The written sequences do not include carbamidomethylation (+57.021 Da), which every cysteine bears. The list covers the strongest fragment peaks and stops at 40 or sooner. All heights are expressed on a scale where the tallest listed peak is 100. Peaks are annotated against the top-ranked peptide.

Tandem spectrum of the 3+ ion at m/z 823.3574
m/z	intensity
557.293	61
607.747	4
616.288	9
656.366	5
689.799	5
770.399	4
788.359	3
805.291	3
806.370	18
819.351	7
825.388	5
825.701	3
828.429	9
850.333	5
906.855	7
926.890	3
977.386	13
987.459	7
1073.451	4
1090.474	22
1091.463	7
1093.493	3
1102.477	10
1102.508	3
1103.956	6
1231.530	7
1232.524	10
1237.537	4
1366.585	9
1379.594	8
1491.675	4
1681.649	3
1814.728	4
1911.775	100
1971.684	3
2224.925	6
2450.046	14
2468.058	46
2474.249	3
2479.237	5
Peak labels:
- y5, 557.293
- y6 +V, 656.366
- y7 +N, 770.399
- y9 +CG, 987.459
- y10 +D, 1102.477
- y11 +E, 1231.530
- y12^2 +F, 689.799
- y13 +I, 1491.675
- y16^2 +DDM, 926.890
- b5, 616.288
- b8 +DDM, 977.386
- b9 +I, 1090.474
- b10 +F, 1237.537
- b11 +E, 1366.585
- b15^2, 906.855
- b16 +V, 1911.775
- b19 +PSE, 2224.925
- y11-17^2, 607.747
- b9-17, 1073.451
- b14-17, 1681.649
- b19-18^2, 1103.956
- parent, 2468.058
- y11+i, 1232.524
Best hit: DSAQK[hydroxyisobutyryl]DDMIFEDCGNVPSEPK
Estimated probability: 65%
Alternative assignments: none of these [35%]
Measured neutral mass: 2467.050 Da

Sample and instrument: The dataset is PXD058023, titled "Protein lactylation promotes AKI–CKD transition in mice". Sampled organism(s): Mus musculus. The sample: material: kidney. Proteins were cut into peptides with trypsin. The instrument used was timsTOF Pro. Fragment peaks have been charge-reduced to 1+ wherever their charge could be determined.